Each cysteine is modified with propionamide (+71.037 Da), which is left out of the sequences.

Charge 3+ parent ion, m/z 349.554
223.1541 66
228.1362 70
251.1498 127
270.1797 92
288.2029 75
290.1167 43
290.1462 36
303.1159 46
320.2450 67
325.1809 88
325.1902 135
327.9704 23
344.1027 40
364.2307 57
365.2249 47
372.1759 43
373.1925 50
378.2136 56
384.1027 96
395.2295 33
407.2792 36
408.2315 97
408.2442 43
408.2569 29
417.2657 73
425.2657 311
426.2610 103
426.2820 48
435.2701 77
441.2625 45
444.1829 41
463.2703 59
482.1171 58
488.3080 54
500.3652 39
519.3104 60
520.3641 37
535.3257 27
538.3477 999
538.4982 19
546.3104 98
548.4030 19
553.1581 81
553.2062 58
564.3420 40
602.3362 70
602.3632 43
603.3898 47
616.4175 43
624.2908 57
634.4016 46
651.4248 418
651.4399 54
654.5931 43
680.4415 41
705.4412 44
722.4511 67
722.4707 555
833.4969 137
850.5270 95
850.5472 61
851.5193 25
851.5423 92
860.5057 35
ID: PVQALLHLR
Estimated probability: 99%
Modifications: none
Formula: C48H83N15O11
Bonds covered: 6 of 8
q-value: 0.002
From protein: Guanine nucleotide-binding protein-like 1 (GNL1, P36915)
Location: 452-460
Precursor neutral mass: 1045.640 Da
Cleavage: one end was not made by the enzyme
Order not shown by the fragments: P1-V2, L8-R9
Annotation: 538.3477 y4; 722.4707 y6; 651.4248 y5; 425.2657 y3; 833.4969 y7-NH3; 325.1902 b3; 251.1498 internal LH; 408.2315 y3-NH3; 850.5270 y7; 435.2701 internal ALLH; 288.2029 y2; 228.1362 internal VQ; 223.1541 internal LH-CO; 378.2136 b4-H2O; 634.4016 y5-NH3; 705.4412 y6-NH3

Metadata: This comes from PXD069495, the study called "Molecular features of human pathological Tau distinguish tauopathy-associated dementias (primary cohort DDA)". Taxonomy: Homo sapiens. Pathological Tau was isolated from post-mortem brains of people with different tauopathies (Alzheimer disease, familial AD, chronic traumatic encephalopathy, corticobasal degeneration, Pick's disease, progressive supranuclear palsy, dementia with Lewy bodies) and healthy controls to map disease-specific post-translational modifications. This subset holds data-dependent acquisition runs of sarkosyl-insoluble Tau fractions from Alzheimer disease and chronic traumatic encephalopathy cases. Experimental condition: material: cerebral cortex; clinical group: chronic traumatic encephalopathy; extract: sarkosyl-insoluble fraction. Cleaved with trypsin. Instrument: timsTOF Pro.